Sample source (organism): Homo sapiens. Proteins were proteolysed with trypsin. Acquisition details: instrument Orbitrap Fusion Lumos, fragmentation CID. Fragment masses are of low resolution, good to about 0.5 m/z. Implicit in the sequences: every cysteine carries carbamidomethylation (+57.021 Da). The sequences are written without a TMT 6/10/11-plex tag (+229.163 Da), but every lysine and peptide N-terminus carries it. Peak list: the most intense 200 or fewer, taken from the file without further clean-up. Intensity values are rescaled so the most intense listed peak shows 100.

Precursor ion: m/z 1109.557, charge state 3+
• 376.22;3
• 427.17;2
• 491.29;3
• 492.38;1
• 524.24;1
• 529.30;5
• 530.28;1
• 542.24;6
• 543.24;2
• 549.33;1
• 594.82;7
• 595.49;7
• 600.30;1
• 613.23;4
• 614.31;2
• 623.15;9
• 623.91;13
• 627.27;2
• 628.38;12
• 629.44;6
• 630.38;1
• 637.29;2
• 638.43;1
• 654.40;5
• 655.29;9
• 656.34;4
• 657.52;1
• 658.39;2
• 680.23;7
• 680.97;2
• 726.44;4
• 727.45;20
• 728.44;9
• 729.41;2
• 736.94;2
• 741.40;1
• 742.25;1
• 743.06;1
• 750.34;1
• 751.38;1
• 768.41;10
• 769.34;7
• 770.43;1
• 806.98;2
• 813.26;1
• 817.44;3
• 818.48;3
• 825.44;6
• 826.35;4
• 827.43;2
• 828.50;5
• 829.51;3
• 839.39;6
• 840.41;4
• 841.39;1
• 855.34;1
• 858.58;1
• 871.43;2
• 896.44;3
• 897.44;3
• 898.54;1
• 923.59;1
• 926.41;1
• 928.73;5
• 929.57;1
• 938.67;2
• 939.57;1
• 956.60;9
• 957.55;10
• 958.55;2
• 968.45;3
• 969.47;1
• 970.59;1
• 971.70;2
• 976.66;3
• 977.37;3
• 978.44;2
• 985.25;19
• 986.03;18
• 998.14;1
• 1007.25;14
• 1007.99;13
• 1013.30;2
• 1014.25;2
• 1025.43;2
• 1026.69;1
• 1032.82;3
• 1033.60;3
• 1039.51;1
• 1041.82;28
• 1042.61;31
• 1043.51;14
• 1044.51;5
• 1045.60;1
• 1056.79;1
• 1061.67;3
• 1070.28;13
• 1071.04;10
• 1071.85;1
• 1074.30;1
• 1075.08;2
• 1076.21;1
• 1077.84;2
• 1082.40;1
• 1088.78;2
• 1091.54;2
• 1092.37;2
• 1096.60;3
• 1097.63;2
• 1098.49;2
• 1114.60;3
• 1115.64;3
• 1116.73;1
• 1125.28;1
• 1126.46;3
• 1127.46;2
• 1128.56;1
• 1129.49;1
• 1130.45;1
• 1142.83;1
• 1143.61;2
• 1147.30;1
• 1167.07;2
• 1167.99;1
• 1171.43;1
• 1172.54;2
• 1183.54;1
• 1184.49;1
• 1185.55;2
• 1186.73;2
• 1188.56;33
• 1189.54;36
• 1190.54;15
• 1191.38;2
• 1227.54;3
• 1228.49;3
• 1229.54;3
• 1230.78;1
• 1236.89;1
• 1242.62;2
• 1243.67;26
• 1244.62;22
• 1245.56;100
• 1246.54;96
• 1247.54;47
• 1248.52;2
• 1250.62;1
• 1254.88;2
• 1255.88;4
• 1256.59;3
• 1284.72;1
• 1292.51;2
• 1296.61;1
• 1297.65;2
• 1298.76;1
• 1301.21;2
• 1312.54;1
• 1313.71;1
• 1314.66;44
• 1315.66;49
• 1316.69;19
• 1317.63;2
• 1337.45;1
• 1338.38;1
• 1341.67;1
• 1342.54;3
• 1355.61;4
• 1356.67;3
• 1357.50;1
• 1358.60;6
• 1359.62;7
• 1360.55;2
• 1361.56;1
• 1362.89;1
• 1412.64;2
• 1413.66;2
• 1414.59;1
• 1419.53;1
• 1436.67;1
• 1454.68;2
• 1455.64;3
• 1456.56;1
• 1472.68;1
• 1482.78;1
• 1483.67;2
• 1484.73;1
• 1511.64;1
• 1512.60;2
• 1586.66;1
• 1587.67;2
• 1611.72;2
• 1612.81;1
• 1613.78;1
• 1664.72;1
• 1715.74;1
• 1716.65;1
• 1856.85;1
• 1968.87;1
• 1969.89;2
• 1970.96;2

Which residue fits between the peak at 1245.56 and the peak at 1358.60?
They sit 113.04 apart, and that matches leucine or isoleucine (L/I) (residue mass 113.08).

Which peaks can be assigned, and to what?
- y1, 376.22
- y2, 491.29
- y3, 654.40
- y4, 817.44
- y5, 977.37
- y7, 1188.56
- y7^2, 594.82
- y8, 1245.56
- y8^2, 623.15
- y9, 1358.60
- y15^2, 1007.25
- y16^2, 1042.61
- b3, 529.30
- b4, 628.38
- b5, 727.45
- b6, 828.50
- b7, 956.60
- b9, 1114.60
- b10, 1243.67
- b11, 1314.66
- b17^2, 985.25
- b18^2, 1041.82
- b19^2, 1070.28
- y8-18, 1227.54
- b9-18, 1096.60
- b11-17, 1297.65
- y2+i, 492.38
- b3+i, 530.28
- b4+i, 629.44
- b5+i, 728.44
- b6+i, 829.51
- y5+i, 978.44
- b10+i, 1244.62
- y8+i, 1246.54
- b11-17+i, 1298.76

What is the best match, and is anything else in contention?
DLAVVTQSAEAPAEEDLLGPNCYYDK, 0.99

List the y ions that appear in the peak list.
y1, y2, y3, y4, y5, y7, y8, y9, y15 and y16.